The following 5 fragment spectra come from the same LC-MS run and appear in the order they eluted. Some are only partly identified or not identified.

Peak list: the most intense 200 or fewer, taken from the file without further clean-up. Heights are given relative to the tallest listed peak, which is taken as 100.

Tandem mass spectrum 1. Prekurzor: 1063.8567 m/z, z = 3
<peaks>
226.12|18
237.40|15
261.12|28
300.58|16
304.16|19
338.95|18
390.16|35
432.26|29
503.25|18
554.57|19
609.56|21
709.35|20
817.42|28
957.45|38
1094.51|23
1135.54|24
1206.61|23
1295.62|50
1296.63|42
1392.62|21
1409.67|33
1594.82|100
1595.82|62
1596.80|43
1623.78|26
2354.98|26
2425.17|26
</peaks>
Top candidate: LPYEYALDGISNTQTINPGALGHSEDERK at M+1
Posterior probability: 60%
Fragment ions:
226.12,int PGA
390.16,int PYE
432.26,y3
503.25,b4
957.45,y8
1295.62,y12
1296.63,y12 iso1
1409.67,y13
1623.78,y15

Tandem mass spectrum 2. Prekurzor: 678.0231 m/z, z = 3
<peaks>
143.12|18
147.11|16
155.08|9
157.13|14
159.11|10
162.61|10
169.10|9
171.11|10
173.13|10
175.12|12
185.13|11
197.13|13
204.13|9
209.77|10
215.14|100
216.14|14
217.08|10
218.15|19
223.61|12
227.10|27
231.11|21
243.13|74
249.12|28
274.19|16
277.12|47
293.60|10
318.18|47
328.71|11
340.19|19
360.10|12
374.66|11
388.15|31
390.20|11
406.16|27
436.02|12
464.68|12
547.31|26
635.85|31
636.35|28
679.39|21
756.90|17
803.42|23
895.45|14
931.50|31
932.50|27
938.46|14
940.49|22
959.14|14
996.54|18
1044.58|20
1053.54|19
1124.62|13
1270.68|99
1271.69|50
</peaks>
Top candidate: LEEFELPEIKDDEILAK at M+1
Posterior probability: 90%
Mods: none; Monoisotopic mass: 2030.0460 Da; Share of listed intensity explained: 50%; Protein's organism: Pseudoramibacter alactolyticus
Fragment ions:
147.11,y1
215.14,a2
216.14,a2 iso1
218.15,y2
243.13,b2
340.19,int ELP
360.10,int DDE
388.15,int EEF-H2O
390.20,int FEL
406.16,int EEF
635.85,y11++
636.35,y11++ iso1
803.42,y7
931.50,y8
1044.58,y9
1270.68,y11
1271.69,y11 iso1

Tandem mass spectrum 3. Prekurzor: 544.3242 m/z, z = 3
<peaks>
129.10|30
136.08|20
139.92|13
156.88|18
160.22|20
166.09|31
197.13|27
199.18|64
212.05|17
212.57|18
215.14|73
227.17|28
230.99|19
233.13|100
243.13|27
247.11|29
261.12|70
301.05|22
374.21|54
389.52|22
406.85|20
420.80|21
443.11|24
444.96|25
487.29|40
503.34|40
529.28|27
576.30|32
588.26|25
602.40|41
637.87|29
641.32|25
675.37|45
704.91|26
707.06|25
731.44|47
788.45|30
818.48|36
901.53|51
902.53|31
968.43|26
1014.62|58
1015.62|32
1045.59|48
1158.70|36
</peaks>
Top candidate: ELLPYILIVGDKEK at M+1
Posterior probability: 99%
Mods: none; Monoisotopic mass: 1628.9389 Da; Share of listed intensity explained: 36%; Protein's organism: Pseudoramibacter alactolyticus
Fragment ions:
129.10,y1-H2O
136.08,imm. Y
215.14,a2
243.13,b2
374.21,int LPY
487.29,int LLPY
576.30,y5
637.87,y11++
675.37,y6
788.45,y7
901.53,y8
902.53,y8 iso1
1014.62,y9
1015.62,y9 iso1

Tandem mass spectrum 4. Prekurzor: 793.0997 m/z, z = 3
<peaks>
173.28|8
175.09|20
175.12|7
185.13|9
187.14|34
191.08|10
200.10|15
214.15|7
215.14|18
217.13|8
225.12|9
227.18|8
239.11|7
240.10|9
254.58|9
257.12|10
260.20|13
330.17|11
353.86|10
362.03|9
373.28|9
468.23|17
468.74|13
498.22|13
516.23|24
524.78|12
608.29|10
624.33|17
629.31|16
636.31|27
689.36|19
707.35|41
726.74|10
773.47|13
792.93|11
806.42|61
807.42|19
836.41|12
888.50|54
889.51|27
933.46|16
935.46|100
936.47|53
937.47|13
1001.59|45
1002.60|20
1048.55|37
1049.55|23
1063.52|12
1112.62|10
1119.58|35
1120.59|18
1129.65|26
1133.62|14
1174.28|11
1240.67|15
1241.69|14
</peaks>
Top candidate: VEAHQAAVELAQQIDASELIIK at M+1
Posterior probability: 99%
Mods: none; Monoisotopic mass: 2375.2696 Da; Share of listed intensity explained: 72%; Protein's organism: Pseudoramibacter alactolyticus
Fragment ions:
185.13,int LA
187.14,y3++
200.10,int QA
227.18,int LI
257.12,int QQ
260.20,y2
330.17,int SEL
373.28,y3
468.23,b9++
468.74,b9++ iso1
524.78,b10++
624.33,b12++
636.31,b6
707.35,b7
773.47,y7
806.42,b8
807.42,b8 iso1
888.50,y8
889.51,y8 iso1
935.46,b9
936.47,b9 iso1
937.47,b9 iso2
1001.59,y9
1002.60,y9 iso1
1048.55,b10
1049.55,b10 iso1
1112.62,y10-NH3
1119.58,b11
1120.59,b11 iso1
1129.65,y10
1240.67,y11-NH3

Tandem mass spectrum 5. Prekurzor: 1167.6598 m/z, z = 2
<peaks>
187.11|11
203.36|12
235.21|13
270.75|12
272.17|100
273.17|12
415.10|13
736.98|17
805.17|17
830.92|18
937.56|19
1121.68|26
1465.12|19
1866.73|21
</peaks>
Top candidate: SLDVSILQENLLAPILGIGDPR at M+1
Posterior probability: 60%
Fragment ions:
272.17,y2
273.17,y2 iso1
937.56,y9
1121.68,y11

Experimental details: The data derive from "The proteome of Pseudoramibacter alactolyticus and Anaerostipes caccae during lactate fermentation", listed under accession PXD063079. The study covers Anaerostipes caccae and Pseudoramibacter alactolyticus. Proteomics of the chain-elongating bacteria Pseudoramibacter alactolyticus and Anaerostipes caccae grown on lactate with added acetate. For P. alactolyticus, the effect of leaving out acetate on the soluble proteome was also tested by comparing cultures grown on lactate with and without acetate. Experimental condition: material: cells; time: mid-exponential phase. Protease for the digest: trypsin. Run on Q Exactive, fragmented with HCD.